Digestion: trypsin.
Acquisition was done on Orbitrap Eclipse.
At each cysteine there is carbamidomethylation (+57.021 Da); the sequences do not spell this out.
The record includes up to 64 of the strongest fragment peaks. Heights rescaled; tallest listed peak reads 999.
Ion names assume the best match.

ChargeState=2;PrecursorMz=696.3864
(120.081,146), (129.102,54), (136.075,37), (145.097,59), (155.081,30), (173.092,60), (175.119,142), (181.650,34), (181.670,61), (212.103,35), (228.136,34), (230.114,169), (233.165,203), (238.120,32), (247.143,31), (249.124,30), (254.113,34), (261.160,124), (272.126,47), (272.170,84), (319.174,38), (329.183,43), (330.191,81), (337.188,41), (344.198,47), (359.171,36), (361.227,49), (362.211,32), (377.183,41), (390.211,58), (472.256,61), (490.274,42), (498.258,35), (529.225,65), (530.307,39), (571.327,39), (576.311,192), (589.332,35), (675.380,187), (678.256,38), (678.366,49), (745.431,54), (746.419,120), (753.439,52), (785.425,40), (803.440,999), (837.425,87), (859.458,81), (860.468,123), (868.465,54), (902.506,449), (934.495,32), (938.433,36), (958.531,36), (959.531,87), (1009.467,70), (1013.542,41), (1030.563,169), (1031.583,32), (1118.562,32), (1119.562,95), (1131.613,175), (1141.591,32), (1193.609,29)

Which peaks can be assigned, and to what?
- y(1), 175.119
- y(3), 319.174
- y(4), 390.211
- y(6), 576.311
- y(7), 675.380
- y(8), 746.419
- y(9), 803.440
- y(10), 902.506
- y(11), 1030.563
- y(12), 1131.613
- b(2), 261.160
- b(3), 362.211
- b(4), 490.274
- b(5), 589.332
- y(7)-H2O^2, 329.183
- y(9)-H2O, 785.425
- y(11)-NH3, 1013.542
- b(3)-H2O, 344.198
- b(4)-H2O, 472.256
- b(5)-H2O, 571.327
- a(2), 233.165
- internal TQ-H2O, 212.103
- internal QV, 228.136
- internal TQ, 230.114
- internal FT, 249.124
- internal FTQ-H2O, 359.171
- internal FTQ, 377.183
- imm F, 120.081

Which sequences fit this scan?
1. LFTQVGAVSVAGSR 99%